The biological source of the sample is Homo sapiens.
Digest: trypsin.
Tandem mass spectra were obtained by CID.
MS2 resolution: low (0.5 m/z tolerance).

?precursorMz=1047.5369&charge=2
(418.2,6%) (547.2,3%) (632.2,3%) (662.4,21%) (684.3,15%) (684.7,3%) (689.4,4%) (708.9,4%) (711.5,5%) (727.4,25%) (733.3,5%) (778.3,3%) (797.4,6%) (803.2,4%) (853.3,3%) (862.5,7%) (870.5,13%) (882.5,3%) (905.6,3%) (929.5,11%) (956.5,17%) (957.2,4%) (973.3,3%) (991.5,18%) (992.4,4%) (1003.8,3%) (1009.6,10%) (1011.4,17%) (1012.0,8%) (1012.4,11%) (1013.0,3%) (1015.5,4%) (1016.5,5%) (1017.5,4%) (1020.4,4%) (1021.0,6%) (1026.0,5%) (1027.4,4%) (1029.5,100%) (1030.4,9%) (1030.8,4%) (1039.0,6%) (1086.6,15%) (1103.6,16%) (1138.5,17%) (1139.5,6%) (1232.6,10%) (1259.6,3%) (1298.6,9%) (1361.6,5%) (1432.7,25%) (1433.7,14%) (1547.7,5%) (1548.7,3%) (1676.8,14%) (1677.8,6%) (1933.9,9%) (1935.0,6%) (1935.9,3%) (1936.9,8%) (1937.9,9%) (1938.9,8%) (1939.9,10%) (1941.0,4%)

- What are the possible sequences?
  (+304.21)-IEDAEEFPNLAVASER 99%

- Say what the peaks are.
  - y6, 632.2
- y9, 956.5
- y10, 1103.6
- y11, 1232.6
- y12, 1361.6
- y13, 1432.7
- y14, 1547.7
- y15, 1676.8
- b1, 418.2
- b2, 547.2
- b3, 662.4
- b4, 733.3
- b5, 862.5
- b6, 991.5
- b7, 1138.5
- y7-H2O, 727.4
- y10-NH3, 1086.6
- b6 M+1, 992.4
- b7 M+1, 1139.5
- y13 M+1, 1433.7
- y14 M+1, 1548.7
- y15 M+1, 1677.8

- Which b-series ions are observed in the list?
  b1, b2, b3, b4, b5, b6 and b7.

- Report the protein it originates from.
  Selenocysteine insertion sequence-binding protein 2 (SECISBP2, Q96T21), residues 403 to 418.

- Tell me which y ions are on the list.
  y6, y9, y10, y11, y12, y13, y14 and y15.

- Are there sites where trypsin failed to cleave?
  No, none.